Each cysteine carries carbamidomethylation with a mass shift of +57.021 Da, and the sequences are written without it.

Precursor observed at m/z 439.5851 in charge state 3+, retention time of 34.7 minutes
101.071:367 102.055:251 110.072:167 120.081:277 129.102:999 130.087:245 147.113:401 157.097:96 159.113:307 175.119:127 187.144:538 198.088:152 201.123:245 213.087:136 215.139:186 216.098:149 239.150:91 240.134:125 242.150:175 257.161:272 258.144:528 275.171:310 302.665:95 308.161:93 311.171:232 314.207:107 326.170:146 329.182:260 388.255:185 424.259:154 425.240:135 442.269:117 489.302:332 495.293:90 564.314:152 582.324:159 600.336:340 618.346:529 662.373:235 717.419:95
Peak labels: {"147.113": "y1 +K", "275.171": "y2 +Q", "388.255": "y3 +L", "489.302": "y4 +T", "618.346": "y5 +E", "717.419": "y6 +V", "216.098": "b2 +QS", "329.182": "b3 +L", "442.269": "b4 +L", "600.336": "b6 +AS", "129.102": "y1-H2O", "130.087": "y1-NH3", "257.161": "y2-H2O", "258.144": "y2-NH3", "198.088": "b2-H2O", "311.171": "b3-H2O", "424.259": "b4-H2O", "425.240": "b4-NH3", "495.293": "b5-H2O", "582.324": "b6-H2O", "101.071": "a1", "187.144": "TL-CO internal", "201.123": "SL internal", "215.139": "TL internal", "242.150": "LQ internal", "314.207": "SLL internal", "102.055": "immonium E"}
Proposed peptides:
  QSLLASVETLQK [99%]
PTMs: none; Chemical formula: C57H101N15O20; Calculated mass: 1315.7347 Da; Precursor error: -1.0 ppm; Intensity explained: 79%; Backbone bonds with an ion: 9 of 11

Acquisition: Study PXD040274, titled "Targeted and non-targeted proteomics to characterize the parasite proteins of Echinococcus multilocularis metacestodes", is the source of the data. The sample was taken from Echinococcus multilocularis. The peptides result from digestion with trypsin. The experiment used HCD for fragmentation.